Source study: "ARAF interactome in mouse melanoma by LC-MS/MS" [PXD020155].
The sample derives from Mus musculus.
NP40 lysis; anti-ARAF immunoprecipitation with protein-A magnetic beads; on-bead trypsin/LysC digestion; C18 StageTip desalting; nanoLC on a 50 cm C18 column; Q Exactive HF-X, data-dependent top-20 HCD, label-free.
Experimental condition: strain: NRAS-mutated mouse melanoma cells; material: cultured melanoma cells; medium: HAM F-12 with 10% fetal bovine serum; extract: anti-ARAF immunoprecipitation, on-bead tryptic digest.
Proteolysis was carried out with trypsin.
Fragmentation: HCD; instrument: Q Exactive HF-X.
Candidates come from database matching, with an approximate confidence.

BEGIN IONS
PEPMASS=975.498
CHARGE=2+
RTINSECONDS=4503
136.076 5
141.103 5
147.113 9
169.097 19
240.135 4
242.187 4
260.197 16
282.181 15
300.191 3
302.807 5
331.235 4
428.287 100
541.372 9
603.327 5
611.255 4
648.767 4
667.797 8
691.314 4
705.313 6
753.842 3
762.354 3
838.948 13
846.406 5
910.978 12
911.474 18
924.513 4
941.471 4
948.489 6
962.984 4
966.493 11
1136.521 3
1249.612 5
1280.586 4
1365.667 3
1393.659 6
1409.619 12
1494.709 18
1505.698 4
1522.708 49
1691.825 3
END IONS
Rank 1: RFGLEGC[+305.0682]EVLIPALK (0.85)
PTMs: glutathionylation on C7 | Monoisotopic mass: 1948.9751 Da | Explained intensity: 68% | Species: Mus musculus | Order not shown by the fragments: R1-E5, G6-V9
Peak identities:
141.10: int. PA-28
147.11: y1
169.10: int. PA
242.19: y2-18
260.20: y2
282.18: int. IPA
331.24: y3
428.29: y4
541.37: y5
603.33: b5
648.77: b9(2+)
705.31: b10(2+)
966.49: precursor-18(2+)
1409.62: b10
1494.71: a11
1522.71: b11